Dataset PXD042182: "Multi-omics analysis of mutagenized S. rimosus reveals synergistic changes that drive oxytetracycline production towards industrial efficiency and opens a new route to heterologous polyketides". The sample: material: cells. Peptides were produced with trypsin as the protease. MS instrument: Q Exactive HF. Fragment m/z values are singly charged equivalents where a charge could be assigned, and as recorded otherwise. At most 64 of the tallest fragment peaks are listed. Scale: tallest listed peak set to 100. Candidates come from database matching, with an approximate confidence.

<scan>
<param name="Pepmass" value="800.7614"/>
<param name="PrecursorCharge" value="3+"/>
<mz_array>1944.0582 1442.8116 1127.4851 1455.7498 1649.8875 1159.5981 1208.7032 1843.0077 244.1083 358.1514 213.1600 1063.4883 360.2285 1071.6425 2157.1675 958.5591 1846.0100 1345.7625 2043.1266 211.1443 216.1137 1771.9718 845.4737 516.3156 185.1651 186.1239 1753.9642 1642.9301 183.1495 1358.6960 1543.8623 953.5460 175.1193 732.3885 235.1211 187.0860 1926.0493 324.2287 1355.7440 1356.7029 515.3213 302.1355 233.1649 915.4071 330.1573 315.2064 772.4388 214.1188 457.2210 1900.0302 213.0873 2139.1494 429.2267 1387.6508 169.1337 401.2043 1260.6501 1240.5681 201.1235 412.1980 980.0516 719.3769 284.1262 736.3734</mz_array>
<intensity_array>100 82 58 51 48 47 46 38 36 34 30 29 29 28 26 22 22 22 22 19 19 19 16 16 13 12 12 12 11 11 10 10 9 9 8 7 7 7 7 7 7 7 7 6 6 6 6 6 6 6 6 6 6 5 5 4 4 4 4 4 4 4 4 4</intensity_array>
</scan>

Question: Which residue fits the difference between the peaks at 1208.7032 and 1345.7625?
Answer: The difference is 137.0593, which corresponds to histidine (H), residue mass 137.0589.

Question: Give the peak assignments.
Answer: 175.1193 [y1 +R]; 516.3156 [y4 +ELV]; 732.3885 [y6 +TD]; 845.4737 [y7 +L]; 958.5591 [y8 +L]; 1071.6425 [y9 +L]; 1208.7032 [y10 +H]; 1345.7625 [y11 +H]; 1442.8116 [y12 +P]; 1543.8623 [y13 +T]; 772.4388 [y13++]; 1642.9301 [y14 +V]; 1771.9718 [y15 +E]; 1843.0077 [y16 +A]; 1944.0582 [y17 +T]; 2043.1266 [y18 +V]; 2157.1675 [y19 +N]; 244.1083 [b2 +GW]; 358.1514 [b3 +N]; 457.2210 [b4 +V]; 1753.9642 [y15-H2O]; 1926.0493 [y17-H2O]; 2139.1494 [y19-H2O]; 216.1137 [a2]; 330.1573 [a3]; 429.2267 [a4]; 185.1651 [LV-CO internal]; 186.1239 [NV-CO internal]; 201.1235 [VT internal]; 213.1600 [LV internal]; 214.1188 [NV internal]; 235.1211 [PH internal]; 284.1262 [TAE-H2O internal]; 302.1355 [TAE internal]; 401.2043 [VTAE internal]

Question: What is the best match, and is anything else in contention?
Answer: GWNVTAEVTPHHLLLTDELVR [high]